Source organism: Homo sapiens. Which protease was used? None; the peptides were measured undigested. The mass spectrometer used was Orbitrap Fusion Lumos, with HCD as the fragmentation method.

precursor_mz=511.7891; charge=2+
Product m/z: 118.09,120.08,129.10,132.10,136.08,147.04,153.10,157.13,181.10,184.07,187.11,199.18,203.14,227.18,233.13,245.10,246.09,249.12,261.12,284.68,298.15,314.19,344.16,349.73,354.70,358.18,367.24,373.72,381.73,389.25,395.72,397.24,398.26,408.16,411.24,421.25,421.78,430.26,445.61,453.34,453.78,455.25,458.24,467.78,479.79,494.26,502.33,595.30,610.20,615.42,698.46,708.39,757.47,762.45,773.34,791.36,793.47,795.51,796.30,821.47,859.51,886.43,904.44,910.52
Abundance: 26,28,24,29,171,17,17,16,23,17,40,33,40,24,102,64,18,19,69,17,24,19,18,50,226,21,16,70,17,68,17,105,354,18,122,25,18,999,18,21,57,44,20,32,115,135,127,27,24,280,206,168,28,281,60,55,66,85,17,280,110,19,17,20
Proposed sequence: YPM(ox)LIRTI
Match confidence: very high, 99%
Elemental formula: C47H79N11O12S; Theoretical neutral mass: 1021.5630 Da; Precursor error: +0.6 ppm; Explained intensity: 62%; Cleavages seen: 7 of 7; Protein's organism: Homo sapiens; Measured neutral mass: 1021.564 Da
Assignments: y1 (132.10); y3 (389.25); y4 (502.33); y5 (615.42); y6 (762.45); y6²⁺ (381.73); y7 (859.51); y7²⁺ (430.26); b2 (261.12); b3 (408.16); b6²⁺ (395.72); y6-CH4SO (698.46); y6-CH4SO²⁺ (349.73); y7-CH4SO (795.51); y7-CH4SO²⁺ (398.26); y7-H2O²⁺ (421.25); b3-CH4SO (344.16); a2 (233.13); precursor-CH4SO²⁺ (479.79); internal LI-CO (199.18); internal LI (227.18); internal PM(ox) (245.10); internal PM(ox)L (358.18); Y immonium (136.08)